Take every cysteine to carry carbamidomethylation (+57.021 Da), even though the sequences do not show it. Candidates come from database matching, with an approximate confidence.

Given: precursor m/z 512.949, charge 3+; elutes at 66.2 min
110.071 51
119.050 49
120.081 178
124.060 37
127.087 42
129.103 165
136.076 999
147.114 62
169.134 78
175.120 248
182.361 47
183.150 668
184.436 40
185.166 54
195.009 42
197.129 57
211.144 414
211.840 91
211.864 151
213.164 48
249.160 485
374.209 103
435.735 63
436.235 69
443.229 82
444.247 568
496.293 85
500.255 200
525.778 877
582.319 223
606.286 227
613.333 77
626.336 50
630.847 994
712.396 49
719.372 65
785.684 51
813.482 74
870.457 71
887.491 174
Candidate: LYPIYPFSPQRR (0.90)
Modifications: none
Calculated mass: 1535.8249 Da
Bonds covered: 5 of 11
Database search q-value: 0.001
Organism: Clostridioides difficile
Residues whose order the peaks leave open: L1-Y2, P6-R11
What each peak is: 120.08 = imm. F, 136.08 = imm. Y, 175.12 = y1, 183.15 = int. PI-CO, 211.14 = int. PI, 249.16 = a2, 374.21 = b3, 435.74 = y7-NH3 2+, 436.24 = y7-NH3 2+ iso1, 444.25 = y7 2+, 525.78 = y8 2+, 582.32 = y9 2+, 626.34 = y5-NH3, 630.85 = y10 2+, 870.46 = y7-NH3, 887.49 = y7

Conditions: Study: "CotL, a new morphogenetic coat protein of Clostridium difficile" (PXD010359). The sample derives from Clostridioides difficile 630. Experimental condition: strain: 630; material: spores; extract: total spore proteins, urea 8 M. Proteins were proteolysed with trypsin. Acquisition: HCD on Q Exactive HF.